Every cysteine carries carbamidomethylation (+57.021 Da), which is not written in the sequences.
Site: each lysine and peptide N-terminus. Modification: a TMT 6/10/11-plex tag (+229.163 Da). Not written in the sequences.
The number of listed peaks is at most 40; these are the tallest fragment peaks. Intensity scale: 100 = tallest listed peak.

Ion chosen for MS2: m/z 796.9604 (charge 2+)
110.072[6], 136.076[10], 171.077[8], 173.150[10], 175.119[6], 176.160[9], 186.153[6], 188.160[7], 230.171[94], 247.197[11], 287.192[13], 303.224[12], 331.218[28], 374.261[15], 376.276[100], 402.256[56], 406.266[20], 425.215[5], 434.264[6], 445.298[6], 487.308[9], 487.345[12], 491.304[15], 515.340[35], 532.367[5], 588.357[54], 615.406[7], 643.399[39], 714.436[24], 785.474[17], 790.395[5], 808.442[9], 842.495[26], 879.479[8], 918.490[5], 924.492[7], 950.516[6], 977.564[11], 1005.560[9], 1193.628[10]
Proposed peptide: TAIQAAGYPDK - very strong, 99%
Mods: only the fixed ones; Formula: C66[13C]8H119N15[15N]2O21; Theoretical neutral mass: 1591.8976 Da; Precursor error: +5.5 ppm; Matched intensity: 79%; Backbone bonds with an ion: 10 of 10; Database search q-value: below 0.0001; Neutral mass: 1591.906 Da
Fragment matches:
m/z 136.076: Imm-Y
m/z 230.171: cleaved tag
m/z 303.224: a1+
m/z 331.218: b1+
m/z 374.261: a2+
m/z 376.276: y1+
m/z 402.256: b2+
m/z 487.345: a3+
m/z 491.304: y2+
m/z 515.340: b3+
m/z 588.357: y3+
m/z 615.406: a4+
m/z 643.399: b4+
m/z 714.436: b5+
m/z 785.474: b6+
m/z 808.442: y5+
m/z 842.495: b7+
m/z 879.479: y6+
m/z 950.516: y7+
m/z 977.564: a8+
m/z 1005.560: b8+

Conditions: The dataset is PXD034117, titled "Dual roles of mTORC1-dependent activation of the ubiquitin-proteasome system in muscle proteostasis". Sample from Mus musculus. Experimental condition: material: skeletal muscle. The digesting enzyme was trypsin. The data come from Q Exactive HF.